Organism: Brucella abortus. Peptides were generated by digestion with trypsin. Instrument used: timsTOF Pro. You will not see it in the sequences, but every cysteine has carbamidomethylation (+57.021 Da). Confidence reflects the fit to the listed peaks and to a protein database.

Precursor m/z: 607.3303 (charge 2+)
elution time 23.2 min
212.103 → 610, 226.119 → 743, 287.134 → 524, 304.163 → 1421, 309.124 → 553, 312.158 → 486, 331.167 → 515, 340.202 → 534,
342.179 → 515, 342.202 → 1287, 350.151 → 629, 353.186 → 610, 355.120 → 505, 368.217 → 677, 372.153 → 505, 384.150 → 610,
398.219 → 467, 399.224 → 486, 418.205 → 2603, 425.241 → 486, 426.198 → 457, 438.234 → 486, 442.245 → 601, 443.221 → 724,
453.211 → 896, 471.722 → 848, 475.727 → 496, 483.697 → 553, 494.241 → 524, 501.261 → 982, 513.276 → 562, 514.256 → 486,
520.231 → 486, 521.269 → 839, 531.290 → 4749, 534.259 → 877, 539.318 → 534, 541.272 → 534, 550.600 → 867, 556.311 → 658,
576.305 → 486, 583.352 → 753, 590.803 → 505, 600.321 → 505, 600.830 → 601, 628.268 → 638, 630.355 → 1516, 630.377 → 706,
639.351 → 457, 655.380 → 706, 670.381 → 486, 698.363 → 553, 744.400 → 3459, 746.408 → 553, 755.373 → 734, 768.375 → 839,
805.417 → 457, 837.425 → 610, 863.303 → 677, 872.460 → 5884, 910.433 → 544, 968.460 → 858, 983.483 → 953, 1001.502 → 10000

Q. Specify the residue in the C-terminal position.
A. Arginine, R.

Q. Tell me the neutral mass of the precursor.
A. Using (m/z − 1.00728) × 2, the mass is 1212.646 Da.

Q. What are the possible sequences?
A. LVEGANVINER, firm

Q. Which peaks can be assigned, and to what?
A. 304.16 [y2]; 418.21 [y3]; 531.29 [y4]; 630.36 [y5]; 744.40 [y6]; 872.46 [y8]; 1001.50 [y9]; 342.20 [b3]; 399.22 [b4]; 287.13 [y2-NH3]; 513.28 [y4-H2O]; 983.48 [y9-H2O]; 342.18 [int(GANV)]; 372.15 [int(EGAN)]